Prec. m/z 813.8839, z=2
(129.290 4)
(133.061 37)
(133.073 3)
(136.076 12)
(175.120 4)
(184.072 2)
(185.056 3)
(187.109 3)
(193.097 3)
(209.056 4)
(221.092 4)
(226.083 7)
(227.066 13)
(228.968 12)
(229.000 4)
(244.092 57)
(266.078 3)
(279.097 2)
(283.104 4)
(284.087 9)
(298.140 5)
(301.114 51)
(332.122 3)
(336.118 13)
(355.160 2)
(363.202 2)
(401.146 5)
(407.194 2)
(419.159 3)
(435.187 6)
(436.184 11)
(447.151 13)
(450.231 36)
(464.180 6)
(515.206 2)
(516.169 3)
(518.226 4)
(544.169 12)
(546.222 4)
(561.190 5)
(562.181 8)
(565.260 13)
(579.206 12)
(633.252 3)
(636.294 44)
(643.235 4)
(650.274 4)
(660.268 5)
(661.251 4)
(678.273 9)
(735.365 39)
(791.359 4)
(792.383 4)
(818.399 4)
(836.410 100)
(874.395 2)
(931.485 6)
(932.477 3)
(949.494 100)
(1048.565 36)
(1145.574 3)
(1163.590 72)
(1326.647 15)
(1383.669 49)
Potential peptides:
* DQGYDVLTVADSTSR (confidence 0.99)
Mods: none
Monoisotopic mass: 1625.7533 Da
Intensity explained: 86%
Backbone bonds with an ion: 12 of 14
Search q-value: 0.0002
Fragment assignments: 175.120 (y1+) | 363.202 (y3+) | 450.231 (y4+) | 565.260 (y5+) | 636.294 (y6+) | 735.365 (y7+) | 836.410 (y8+) | 949.494 (y9+) | 1048.565 (y10+) | 1163.590 (y11+) | 1326.647 (y12+) | 1383.669 (y13+) | 244.092 (b2+) | 301.114 (b3+) | 464.180 (b4+) | 579.206 (b5+) | 678.273 (b6+) | 791.359 (b7+) | 818.399 (y8-H2O+) | 931.485 (y9-H2O+) | 932.477 (y9-NH3+) | 1145.574 (y11-H2O+) | 226.083 (b2-H2O+) | 227.066 (b2-NH3+) | 283.104 (b3-H2O+) | 284.087 (b3-NH3+) | 447.151 (b4-NH3+) | 561.190 (b5-H2O+) | 562.181 (b5-NH3+) | 660.268 (b6-H2O+) | 661.251 (b6-NH3+) | 874.395 (b8-H2O+) | 436.184 (a4+) | 650.274 (a6+) | 193.097 (internal-GY-CO) | 221.092 (internal-GY) | 279.097 (internal-YD) | 336.118 (internal-GYD) | 435.187 (internal-GYDV) | 136.076 (imm Y)

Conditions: Sample conditions: organism: Metallosphaera javensis and Candidatus Micrarchaeota ARM-1; material: whole cells; treatment: co-culture with symbiont ARM-1. The peptides come from proteins digested with trypsin. Instrument and fragmentation method: Orbitrap Exploris 480, HCD.